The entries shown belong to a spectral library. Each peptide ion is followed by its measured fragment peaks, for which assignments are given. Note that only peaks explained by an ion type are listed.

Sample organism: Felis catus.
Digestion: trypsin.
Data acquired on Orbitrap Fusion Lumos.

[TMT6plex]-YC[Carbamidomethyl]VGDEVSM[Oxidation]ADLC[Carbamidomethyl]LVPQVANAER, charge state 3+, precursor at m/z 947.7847
175.118 72 y1
217.064 44 int(SM[Oxidation]-H2O)
219.079 34 int(M[Oxidation]A)
226.118 112 int(PQ)
230.170 64 intact tag
235.074 80 int(SM[Oxidation])
246.127 36 int(LC[Carbamidomethyl]-CO)
274.121 48 int(LC[Carbamidomethyl])
306.111 31 int(SM[Oxidation]A)
325.187 56 int(VPQ)
334.106 68 int(M[Oxidation]AD)
393.234 25 b1
396.224 24 int(PQVA)
421.139 165 int(SM[Oxidation]AD)
442.733 42 y8++
472.214 21 y4-NH3
489.241 35 y4
553.264 66 b2
560.278 80 y5
581.306 22 int(PQVANA)
652.332 98 b3
659.346 88 y6
709.350 41 b4
787.406 39 y7
824.380 195 b5
867.432 53 y8-NH3
884.457 999 y8
925.425 35 a6
953.422 376 b6
983.525 167 y9
1024.494 41 a7
1034.480 31 b7-H2O
1052.490 425 b7
1096.609 88 y10
1121.509 60 b8-H2O
1139.521 109 b8
1256.636 134 y11
1286.561 20 b9
1369.725 24 y12
1408.619 33 b11-CH4SO
1472.617 39 b11
1473.620 41 b11 13C
1484.741 22 y13
ID confidence: very high, 99%

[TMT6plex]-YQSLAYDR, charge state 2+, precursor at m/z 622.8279
112.087 68 immonium R-NH3
136.075 229 immonium Y
158.092 125 y1-NH3
175.118 999 y1
230.169 523 intact tag
272.160 35 int(SLA)
273.118 207 y2-NH3
279.095 66 int(YD)
290.146 57 y2
365.237 159 a1
393.232 273 b1
436.181 163 y3-NH3
453.206 33 y3
493.295 49 a2
507.218 43 y4-NH3
521.290 232 b2
524.245 87 y4
580.325 46 a3
590.308 48 b3-H2O
608.321 401 b3
613.820 132 precursor-H2O++
637.328 43 y5
693.407 79 a4
703.395 65 b4-H2O
721.404 480 b4
724.359 147 y6
764.448 56 a5
792.441 749 b5
835.393 48 y7-NH3
852.415 276 y7
955.501 168 b6
1070.526 657 b7
ID confidence: very high, 99%

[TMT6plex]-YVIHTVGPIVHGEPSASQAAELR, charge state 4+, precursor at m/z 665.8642
110.071 978 immonium H
175.118 135 y1
195.087 120 int(HG)
230.169 179 intact tag
288.202 214 y2
324.129 153 int(HGE)
371.725 473 b4++
393.233 143 b1
413.244 314 b5-H2O++
422.249 418 b5++
462.779 99 b6-H2O++
471.782 87 b6++
488.283 89 y4
491.289 82 b7-H2O++
492.301 408 b2
500.293 269 b7++
504.291 89 int(PIVHG)
515.269 132 y10++
544.640 77 b13+++
559.320 241 y5
596.357 173 b9-H2O++
605.382 745 b3
645.893 190 b10-H2O++
654.896 204 b10++
676.830 87 y13++
687.377 134 y6
714.448 78 a4
742.437 78 b4
774.407 240 y7
816.461 143 b13++
843.489 100 b5
845.445 177 y8
859.943 165 y17++
932.477 256 y9
959.997 88 y19++
1012.509 85 y10-NH3
1029.529 999 y10
1158.571 72 y11
1215.593 466 y12
1352.651 181 y13
ID confidence: very high, 99%

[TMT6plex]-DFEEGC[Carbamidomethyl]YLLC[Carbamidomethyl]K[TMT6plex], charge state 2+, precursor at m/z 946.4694
230.169 999 intact tag
345.195 759 b1
376.274 552 y1
464.267 122 a2
492.264 377 b2
536.304 665 y2
593.314 108 a3
621.304 432 b3
649.388 329 y3
750.349 290 b4
762.470 251 y4
925.537 113 y5
939.399 143 a6
967.398 309 b6
1130.462 236 b7
1131.463 259 b7 13C
1142.583 188 y7
1243.544 248 b8
1356.617 129 b9
1357.620 208 b9 13C
ID confidence: very high, 99%